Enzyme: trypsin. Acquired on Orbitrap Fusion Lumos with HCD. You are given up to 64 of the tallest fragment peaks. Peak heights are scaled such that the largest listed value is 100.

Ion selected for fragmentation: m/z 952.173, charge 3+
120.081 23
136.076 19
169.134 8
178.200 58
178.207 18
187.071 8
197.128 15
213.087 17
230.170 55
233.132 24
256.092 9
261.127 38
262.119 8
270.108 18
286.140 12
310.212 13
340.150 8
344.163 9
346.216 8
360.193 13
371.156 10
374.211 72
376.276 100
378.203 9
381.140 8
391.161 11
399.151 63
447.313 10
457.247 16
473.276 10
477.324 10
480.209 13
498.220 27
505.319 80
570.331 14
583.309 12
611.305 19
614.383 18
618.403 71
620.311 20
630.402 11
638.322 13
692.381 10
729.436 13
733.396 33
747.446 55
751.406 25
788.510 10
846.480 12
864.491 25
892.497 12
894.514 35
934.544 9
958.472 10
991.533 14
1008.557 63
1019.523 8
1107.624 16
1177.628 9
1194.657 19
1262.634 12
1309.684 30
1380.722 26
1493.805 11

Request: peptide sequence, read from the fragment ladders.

Precursor m/z = 952.173, charge = 3+, neutral mass = 2853.497 Da.

y-ion ladder, read starting at the C-terminus, from H2O plus a proton (19.018):
y1 376.276: +357.258 = K(+229.16)
y2 505.319: +129.043 = E
y3 618.403: +113.084 = L/I
y4 747.446: +129.043 = E
y5 894.514: +147.068 = F
y6 1008.557: +114.043 = N
y7 1107.624: +99.067 = V
y8 1194.657: +87.033 = S
y9 1309.684: +115.027 = D
y10 1380.722: +71.038 = A
y11 1493.805: +113.083 = L/I
From the last y ion to the whole peptide (MH+): 1360.70 = a gap, not read here

b series, reading in from the N-terminus, initial value a proton (1.007):
b2 261.127: +260.120 = a mass that would fit L/I + M(+15.99), or P + Y
b3 374.211: +113.084 = L/I
b5 638.322: +264.111 = a mass that would fit T + Y
b6 751.406: +113.084 = L/I
b7 864.491: +113.085 = L/I
b 1262.634: +398.143 = a gap, not read here

Joining the ladders at b 1262.634 and y 1493.805: 99.07 = V

Sequence with mass gaps: <gap 260.120>L<gap 264.111>LL<gap 398.143>VLADSVNFELEK[+229.1629]. L stands for leucine or isoleucine, which have the same mass.

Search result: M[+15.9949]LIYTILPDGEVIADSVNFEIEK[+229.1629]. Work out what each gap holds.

260.120 Da is M[+15.9949]L, whose residues add up to 260.119.
264.111 Da is YT, whose residues add up to 264.111.
398.143 Da is PDGE, whose residues add up to 398.144.
The whole peptide comes to 2853.492 Da, against 2853.497 measured.

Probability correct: 99%
Fragment annotation: F immonium = 120.081 | Y immonium = 136.076 | internal GE = 187.071 | b2-CH4SO = 197.128 | internal PD = 213.087 | cleaved tag = 230.170 | a2 = 233.132 | b2 = 261.127 | internal NF = 262.119 | internal PDG = 270.108 | internal GEV = 286.140 | b3-CH4SO = 310.212 | a3 = 346.216 | internal IYT-H2O = 360.193 | b3 = 374.211 | y1 = 376.276 | internal IYT = 378.203 | internal NFE = 391.161 | internal PDGE = 399.151 | b4-CH4SO = 473.276 | internal PDGEV = 498.220 | y2 = 505.319 | internal PDGEVI = 611.305 | y3 = 618.403 | b5-H2O = 620.311 | b5 = 638.322 | y4-H2O = 729.436 | b6-H2O = 733.396 | y4 = 747.446 | b6 = 751.406 | b7-H2O = 846.480 | b7 = 864.491 | y5 = 894.514 | y6-NH3 = 991.533 | y6 = 1008.557 | y7 = 1107.624 | y8-NH3 = 1177.628 | y8 = 1194.657 | b11 = 1262.634 | y9 = 1309.684 | y10 = 1380.722 | y11 = 1493.805